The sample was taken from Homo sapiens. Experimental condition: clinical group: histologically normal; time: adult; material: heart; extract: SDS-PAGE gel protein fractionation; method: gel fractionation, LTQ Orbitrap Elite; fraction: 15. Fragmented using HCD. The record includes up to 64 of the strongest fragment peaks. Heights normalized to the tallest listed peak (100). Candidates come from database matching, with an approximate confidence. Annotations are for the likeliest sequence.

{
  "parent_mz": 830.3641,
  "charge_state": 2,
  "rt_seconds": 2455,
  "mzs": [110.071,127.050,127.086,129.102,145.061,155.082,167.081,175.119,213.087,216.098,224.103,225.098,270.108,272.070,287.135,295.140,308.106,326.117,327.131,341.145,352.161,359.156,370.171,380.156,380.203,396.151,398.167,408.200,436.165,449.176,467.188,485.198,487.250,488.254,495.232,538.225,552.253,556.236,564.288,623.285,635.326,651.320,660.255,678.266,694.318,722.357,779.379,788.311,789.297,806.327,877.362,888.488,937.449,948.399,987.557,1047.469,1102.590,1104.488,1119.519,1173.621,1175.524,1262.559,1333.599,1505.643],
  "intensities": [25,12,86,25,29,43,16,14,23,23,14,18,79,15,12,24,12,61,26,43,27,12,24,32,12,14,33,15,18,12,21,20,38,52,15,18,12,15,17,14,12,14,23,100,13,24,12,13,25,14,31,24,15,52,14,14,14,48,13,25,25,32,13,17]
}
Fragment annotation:
| m/z | ion |
|---|---|
| 678.266 | y5 |
| 127.086 | a2 |
| 270.108 | b3 |
| 326.117 | y2 |
| 948.399 | y8 |
| 1104.488 | y10 |
| 155.082 | b2 |
| 341.145 | PN[Deamidated]GA internal |
| 398.167 | b5 |
| 1262.559 | y12 |
| 380.156 | b5-H2O |
| 877.362 | y7 |
| 327.131 | b4 |
| 1175.524 | y11 |
| 789.297 | y6-NH3 |
| 110.071 | imm H |
| 370.171 | a5 |
| 216.098 | SQ internal |
| 213.087 | PN[Deamidated] internal |
| 660.255 | y5-H2O |
| 467.188 | b6-H2O |
| 485.198 | b6 |
| 225.098 | HS internal |
| 436.165 | y3-H2O |
| 538.225 | b7-H2O |
| 1505.643 | y15 |
| 408.200 | AAQH internal |
| 556.236 | b7 |
| 806.327 | y6 |
| 1047.469 | y9 |
| 1119.519 | b13 |
| 1333.599 | y13 |
| 788.311 | y6-H2O |
| 694.318 | b9-H2O |
| 308.106 | y2-H2O |
| 287.135 | GASA internal |
What it could be:
#1 GPN[Deamidated]GASAGVAAQHSQC[Carbamidomethyl]F [99%]
Mods: deamidation on N3 and carbamidomethylation on C16 | Elemental formula: C68H102N22O25S | Theoretical neutral mass: 1658.7107 Da | Mass error: +1.8 ppm | Backbone bonds with an ion: 13 of 16 | From protein: Pyruvate dehydrogenase E1 component subunit beta, mitochondrial (PDHB, P11177) | Taxon: Homo sapiens